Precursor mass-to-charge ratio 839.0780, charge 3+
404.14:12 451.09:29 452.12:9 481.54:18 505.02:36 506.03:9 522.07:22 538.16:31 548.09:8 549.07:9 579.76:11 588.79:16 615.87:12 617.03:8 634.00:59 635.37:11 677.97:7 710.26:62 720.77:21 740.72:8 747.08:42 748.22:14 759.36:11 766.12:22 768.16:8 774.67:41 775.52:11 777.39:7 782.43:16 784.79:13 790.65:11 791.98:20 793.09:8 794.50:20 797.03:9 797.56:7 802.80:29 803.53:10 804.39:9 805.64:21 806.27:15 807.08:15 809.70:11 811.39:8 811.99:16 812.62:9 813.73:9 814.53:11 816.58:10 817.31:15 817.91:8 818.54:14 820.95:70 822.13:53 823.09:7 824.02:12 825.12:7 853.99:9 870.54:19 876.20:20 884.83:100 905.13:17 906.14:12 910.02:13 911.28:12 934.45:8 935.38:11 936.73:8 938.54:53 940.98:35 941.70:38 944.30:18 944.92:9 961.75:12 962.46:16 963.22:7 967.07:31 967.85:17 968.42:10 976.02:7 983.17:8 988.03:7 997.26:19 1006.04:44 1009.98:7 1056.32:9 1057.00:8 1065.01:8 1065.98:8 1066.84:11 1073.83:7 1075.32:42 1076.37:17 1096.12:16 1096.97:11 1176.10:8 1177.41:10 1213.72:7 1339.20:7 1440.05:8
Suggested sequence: [TMTpro]-PFENLGITNEEGYIETNDR - near certain
Mods: a TMTpro tag on the N-terminus | Matched intensity: 37% | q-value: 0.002 | Neutral mass: 2514.212 Da | Residues whose order the peaks leave open: P1-F2, E3-L5, N9-E10, G12-Y13, N17-R19
Labelled peaks: 505.02 is y4, 506.03 is y4 isotope, 538.16 is b7++, 549.07 is b2, 634.00 is y5, 710.26 is b10++, 720.77 is y12++, 747.08 is y6, 748.22 is y6 isotope, 774.67 is b11++, 777.39 is y13++, 805.64 is y14++, 884.83 is b13++, 941.70 is b14++, 944.30 is b6-H2O, 967.07 is y8, 1006.04 is b15++, 1056.32 is b16++, 1075.32 is b7, 1076.37 is b7 isotope, 1339.20 is y11

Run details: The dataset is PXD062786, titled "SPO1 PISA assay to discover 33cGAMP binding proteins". The sample was prepared from Bacillus phage SPO1. Conditions of this sample: material: phage-infected cell lysate; extract: soluble protein after heat treatment (PISA); multiplexed conditions: buffer control, 3′3′-cGAMP 200 µM, 3′3′-cGG 200 µM; heat gradient 48–58 °C. Proteolysis: trypsin. Setup: Orbitrap Eclipse, CID. Fragment m/z values are accurate only to about 0.5.